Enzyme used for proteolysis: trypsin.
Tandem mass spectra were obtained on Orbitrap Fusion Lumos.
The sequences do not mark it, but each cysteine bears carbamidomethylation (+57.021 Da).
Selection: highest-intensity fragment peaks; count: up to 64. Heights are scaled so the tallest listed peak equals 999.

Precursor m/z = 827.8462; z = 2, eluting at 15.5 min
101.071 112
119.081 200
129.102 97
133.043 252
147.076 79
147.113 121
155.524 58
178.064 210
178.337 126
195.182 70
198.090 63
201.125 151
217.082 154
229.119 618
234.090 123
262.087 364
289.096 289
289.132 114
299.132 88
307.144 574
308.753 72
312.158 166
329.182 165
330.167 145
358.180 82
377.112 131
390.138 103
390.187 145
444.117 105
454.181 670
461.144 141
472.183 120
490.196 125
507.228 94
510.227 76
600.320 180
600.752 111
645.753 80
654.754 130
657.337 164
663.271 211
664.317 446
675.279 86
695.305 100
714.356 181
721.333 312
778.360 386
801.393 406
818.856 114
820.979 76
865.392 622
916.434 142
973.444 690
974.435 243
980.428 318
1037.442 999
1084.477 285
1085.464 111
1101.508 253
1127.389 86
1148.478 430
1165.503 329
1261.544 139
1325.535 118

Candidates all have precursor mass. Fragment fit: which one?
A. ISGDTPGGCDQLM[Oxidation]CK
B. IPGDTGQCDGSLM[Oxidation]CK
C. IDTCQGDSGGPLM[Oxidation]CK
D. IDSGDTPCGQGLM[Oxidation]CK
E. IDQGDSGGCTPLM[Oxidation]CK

Choose C, IDTCQGDSGGPLM[Oxidation]CK.

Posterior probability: 0.99
Fragment assignments: {"y1": 147.11, "y2": 307.14, "y3": 454.18, "y5": 664.32, "y6": 721.33, "y7": 778.36, "y8": 865.39, "y9": 980.43, "y10": 1037.44, "y11": 1165.50, "y12": 1325.54, "y12++": 663.27, "b2": 229.12, "b3": 330.17, "b4": 490.20, "b6": 675.28, "y1-H2O": 129.10, "y2-H2O": 289.13, "y5-CH4SO": 600.32, "y6-CH4SO": 657.34, "y8-CH4SO": 801.39, "y10-CH4SO": 973.44, "y10-H2O++": 510.23, "y11-CH4SO": 1101.51, "y11-NH3": 1148.48, "y12-NH3++": 654.75, "b3-H2O": 312.16, "b4-H2O": 472.18, "a2": 201.13, "internal DT": 217.08, "internal TC-CO": 234.09, "internal TC": 262.09, "internal CQ": 289.10, "internal PLM[Oxidation]": 358.18, "internal DTC": 377.11, "internal CQGD": 461.14, "immonium Q": 101.07, "immonium C(cam)": 133.04}